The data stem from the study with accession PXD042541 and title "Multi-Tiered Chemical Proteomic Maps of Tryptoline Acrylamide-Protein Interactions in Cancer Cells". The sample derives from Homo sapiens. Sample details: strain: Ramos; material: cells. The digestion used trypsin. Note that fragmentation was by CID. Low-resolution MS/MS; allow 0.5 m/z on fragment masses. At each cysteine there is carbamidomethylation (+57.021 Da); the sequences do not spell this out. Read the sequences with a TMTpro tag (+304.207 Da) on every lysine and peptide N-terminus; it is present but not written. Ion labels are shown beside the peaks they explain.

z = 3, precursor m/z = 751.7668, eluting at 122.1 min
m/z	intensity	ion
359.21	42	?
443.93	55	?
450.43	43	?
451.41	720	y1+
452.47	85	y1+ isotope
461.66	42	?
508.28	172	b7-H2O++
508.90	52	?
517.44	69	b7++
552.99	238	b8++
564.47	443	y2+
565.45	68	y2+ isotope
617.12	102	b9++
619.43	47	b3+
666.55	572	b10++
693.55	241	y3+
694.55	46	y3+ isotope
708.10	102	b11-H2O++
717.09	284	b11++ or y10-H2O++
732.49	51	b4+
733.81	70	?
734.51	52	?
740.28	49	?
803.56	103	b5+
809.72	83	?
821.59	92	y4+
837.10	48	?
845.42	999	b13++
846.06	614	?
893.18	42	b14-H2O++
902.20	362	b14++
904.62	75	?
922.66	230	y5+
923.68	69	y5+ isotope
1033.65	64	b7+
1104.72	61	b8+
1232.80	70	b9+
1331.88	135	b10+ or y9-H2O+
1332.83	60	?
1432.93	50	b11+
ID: AGWLATEAQVTQELK [0.99]
Mods: only the fixed ones | Theoretical neutral mass: 2252.2662 Da | Precursor mass error: +5.5 ppm | Cleavages seen: 11 of 14 | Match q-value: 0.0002 | From protein: Speckle targeted PIP5K1A-regulated poly(A) polymerase (TUT1, Q9H6E5) | Residues: 801-815 | Species: Homo sapiens | Measured neutral mass: 2252.279 Da